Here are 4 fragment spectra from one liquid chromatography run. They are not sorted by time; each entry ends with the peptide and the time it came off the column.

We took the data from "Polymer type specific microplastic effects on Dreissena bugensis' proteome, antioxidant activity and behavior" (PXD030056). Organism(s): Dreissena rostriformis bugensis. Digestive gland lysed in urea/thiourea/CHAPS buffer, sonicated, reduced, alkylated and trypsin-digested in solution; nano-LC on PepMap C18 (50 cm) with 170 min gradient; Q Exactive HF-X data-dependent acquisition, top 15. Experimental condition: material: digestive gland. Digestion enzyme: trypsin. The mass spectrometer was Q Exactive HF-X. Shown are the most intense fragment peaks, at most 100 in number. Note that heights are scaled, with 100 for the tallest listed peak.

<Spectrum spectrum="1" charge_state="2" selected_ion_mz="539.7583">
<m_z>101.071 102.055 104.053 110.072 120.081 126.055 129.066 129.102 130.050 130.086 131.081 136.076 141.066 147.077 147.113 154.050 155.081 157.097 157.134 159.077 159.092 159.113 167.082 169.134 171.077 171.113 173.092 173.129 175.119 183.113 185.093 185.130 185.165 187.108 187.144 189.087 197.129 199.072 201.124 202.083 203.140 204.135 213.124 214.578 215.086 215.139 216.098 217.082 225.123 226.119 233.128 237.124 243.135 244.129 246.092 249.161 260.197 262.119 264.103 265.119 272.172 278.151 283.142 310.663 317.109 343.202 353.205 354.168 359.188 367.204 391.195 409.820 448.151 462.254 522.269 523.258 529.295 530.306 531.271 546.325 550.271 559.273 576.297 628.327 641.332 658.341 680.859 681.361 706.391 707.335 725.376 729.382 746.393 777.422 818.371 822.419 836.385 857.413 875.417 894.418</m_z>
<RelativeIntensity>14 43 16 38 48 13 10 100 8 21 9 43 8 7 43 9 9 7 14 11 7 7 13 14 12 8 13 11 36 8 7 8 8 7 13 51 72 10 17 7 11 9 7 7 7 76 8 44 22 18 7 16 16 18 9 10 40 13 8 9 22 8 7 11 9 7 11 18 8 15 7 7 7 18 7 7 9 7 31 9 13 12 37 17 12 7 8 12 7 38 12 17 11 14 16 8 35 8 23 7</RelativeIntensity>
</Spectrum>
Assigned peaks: 129.10 = y1-H2O, 215.14 = a2, 102.06 = a1, 147.11 = y1, 260.20 = y2, 707.34 = y6, 576.30 = y5, 836.39 = y7, 225.12 = b2-H2O, 130.09 = y1-NH3, 354.17 = y6²⁺, 462.25 = y4, 243.14 = b2, 104.05 = imm M, 818.37 = y7-H2O, 559.27 = y5-NH3, 317.11 = int NSD, 448.15 = int MNSD
Assignment: ELEMNSDLK, probability 0.99
tR = 61.0 min

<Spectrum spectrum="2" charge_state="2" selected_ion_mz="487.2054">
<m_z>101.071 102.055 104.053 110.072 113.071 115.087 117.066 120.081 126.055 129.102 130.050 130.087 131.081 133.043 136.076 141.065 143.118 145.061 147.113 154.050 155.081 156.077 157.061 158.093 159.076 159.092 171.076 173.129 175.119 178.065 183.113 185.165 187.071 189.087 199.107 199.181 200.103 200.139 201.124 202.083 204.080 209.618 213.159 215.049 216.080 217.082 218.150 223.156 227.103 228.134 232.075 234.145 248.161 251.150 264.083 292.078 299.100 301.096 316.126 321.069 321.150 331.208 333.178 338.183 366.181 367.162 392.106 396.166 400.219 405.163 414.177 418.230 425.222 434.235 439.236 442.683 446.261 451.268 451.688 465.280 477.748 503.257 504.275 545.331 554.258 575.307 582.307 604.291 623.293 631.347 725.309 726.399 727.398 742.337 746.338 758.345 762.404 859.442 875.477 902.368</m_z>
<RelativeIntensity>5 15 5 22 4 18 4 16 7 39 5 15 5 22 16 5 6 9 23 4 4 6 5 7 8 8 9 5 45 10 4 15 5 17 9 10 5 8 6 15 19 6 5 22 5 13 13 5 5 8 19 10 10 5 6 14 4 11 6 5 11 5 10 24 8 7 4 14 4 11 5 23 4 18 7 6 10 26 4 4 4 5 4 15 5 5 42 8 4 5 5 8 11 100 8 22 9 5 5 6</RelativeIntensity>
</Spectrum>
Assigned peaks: 742.34 = y5, 175.12 = y1, 582.31 = y4, 451.27 = y3, 338.18 = y2, 133.04 = imm C(cam), 232.08 = b2, 204.08 = a2, 136.08 = imm Y, 405.16 = int C[+57.0215]ML, 158.09 = y1-NH3, 902.37 = y6, 104.05 = imm M, 725.31 = y5-NH3, 451.69 = y6²⁺, 392.11 = b3
Assignment: AC[+57.0215]C[+57.0215]MLYR, probability 0.99
tR = 52.1 min

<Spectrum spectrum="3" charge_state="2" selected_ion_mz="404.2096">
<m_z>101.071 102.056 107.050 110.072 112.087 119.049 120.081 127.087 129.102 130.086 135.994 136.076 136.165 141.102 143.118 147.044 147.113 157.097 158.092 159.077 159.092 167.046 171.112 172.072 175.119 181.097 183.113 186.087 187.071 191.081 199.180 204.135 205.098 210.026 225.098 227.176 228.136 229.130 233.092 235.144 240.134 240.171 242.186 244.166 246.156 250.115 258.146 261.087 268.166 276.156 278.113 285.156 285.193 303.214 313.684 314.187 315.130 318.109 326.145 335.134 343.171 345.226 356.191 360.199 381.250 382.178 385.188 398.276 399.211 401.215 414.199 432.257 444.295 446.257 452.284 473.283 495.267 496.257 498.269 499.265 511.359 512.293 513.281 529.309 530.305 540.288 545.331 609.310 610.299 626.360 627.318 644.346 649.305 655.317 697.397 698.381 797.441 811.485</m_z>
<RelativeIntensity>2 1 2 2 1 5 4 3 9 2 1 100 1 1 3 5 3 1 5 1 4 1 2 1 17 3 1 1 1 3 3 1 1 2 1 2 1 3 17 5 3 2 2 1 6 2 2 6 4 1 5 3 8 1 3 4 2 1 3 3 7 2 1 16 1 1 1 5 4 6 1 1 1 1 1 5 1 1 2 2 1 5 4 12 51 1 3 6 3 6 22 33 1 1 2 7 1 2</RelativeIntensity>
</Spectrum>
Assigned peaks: 136.08 = imm Y, 530.31 = y5, 644.35 = y6, 627.32 = y6-NH3, 175.12 = y1, 360.20 = y3, 343.17 = y3-NH3, 246.16 = y2, 261.09 = b2-NH3, 473.28 = y4, 278.11 = b2, 158.09 = y1-NH3, 513.28 = y5-NH3, 285.16 = int NGL, 143.12 = int GL-CO, 229.13 = y2-NH3, 335.13 = b3, 250.12 = a2, 171.11 = int GL, 186.09 = int NA, 172.07 = int NG, 112.09 = imm R-NH3, 318.11 = b3-NH3, 228.14 = int LN, 356.19 = int GLNA
Assignment: YNGLNAR, probability 0.99
tR = 57.8 min

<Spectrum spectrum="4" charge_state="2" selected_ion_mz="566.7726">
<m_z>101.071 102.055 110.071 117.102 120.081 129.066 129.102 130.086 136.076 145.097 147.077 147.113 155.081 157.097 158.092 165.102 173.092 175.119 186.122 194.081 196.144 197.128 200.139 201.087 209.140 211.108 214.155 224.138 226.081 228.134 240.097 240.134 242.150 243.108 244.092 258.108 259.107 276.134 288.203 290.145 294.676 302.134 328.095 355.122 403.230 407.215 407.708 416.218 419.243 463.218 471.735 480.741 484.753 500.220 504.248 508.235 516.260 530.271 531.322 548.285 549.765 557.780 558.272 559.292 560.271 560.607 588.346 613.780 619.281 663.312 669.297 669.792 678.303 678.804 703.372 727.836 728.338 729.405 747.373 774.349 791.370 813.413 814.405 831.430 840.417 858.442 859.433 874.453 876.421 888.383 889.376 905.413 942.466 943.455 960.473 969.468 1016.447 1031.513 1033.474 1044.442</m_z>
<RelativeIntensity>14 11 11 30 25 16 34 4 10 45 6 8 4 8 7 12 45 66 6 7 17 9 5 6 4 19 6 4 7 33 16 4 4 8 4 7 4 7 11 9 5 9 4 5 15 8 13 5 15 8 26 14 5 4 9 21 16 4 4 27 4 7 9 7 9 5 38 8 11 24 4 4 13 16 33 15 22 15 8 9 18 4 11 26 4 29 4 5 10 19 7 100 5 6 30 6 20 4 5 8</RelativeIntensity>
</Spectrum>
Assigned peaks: 905.41 = y7, 175.12 = y1, 228.13 = b2, 548.29 = y4, 663.31 = y5, 508.24 = y8-H2O²⁺, 1016.45 = y8-NH3, 888.38 = y7-NH3, 211.11 = b2-NH3, 791.37 = y6, 419.24 = y3, 101.07 = imm Q, 102.06 = imm E, 288.20 = y2, 774.35 = y6-NH3, 158.09 = y1-NH3, 1033.47 = y8, 200.14 = a2, 530.27 = y4-H2O
Assignment: VQNQDEMIR, probability 0.99
tR = 43.9 min